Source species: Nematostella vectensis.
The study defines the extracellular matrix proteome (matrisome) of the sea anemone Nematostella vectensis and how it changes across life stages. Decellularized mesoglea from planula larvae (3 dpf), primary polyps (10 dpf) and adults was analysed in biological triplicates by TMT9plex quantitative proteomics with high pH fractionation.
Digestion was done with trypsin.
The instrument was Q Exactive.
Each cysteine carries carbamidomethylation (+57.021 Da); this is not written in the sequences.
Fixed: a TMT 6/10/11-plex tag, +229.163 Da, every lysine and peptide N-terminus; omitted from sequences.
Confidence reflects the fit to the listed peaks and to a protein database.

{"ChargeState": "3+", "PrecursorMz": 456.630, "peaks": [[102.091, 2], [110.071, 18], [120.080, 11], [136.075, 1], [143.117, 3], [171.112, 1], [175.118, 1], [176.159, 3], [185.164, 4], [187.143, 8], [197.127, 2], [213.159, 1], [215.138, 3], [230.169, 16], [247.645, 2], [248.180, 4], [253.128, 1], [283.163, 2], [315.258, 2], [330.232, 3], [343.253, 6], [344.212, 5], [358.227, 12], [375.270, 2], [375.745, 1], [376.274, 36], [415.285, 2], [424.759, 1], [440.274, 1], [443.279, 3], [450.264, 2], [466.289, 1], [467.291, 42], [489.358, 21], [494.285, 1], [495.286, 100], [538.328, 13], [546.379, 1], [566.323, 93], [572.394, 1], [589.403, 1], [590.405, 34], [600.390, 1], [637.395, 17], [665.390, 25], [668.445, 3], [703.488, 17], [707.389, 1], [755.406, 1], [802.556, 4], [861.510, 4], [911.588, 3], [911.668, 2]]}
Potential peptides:
#1 QHAVITIK (prob. 0.99)
Formula: C57[13C]8H112N14[15N]2O15 | Share of listed intensity explained: 87% | Bond coverage: 7 of 7 | From protein: Kinesin-like protein 6 (NEMVEDRAFT_v1g245960, A7SL10) | Protein positions: 500-507 | Taxon: Nematostella vectensis | Neutral mass: 1366.868 Da
Fragment ions:
| m/z | ion |
|---|---|
| 110.07 | imm H |
| 143.12 | AV-CO internal |
| 171.11 | AV internal |
| 185.16 | VI-CO internal |
| 187.14 | IT-CO internal |
| 197.13 | IT-H2O internal |
| 213.16 | VI internal |
| 215.14 | IT internal |
| 230.17 | cleaved tag |
| 330.23 | a1 |
| 358.23 | b1 |
| 376.27 | y1 |
| 467.29 | a2 |
| 489.36 | y2 |
| 495.29 | b2 |
| 538.33 | a3 |
| 566.32 | b3 |
| 572.39 | y3-H2O |
| 590.41 | y3 |
| 637.40 | a4 |
| 665.39 | b4 |
| 703.49 | y4 |
| 802.56 | y5 |
| 861.51 | b6-H2O |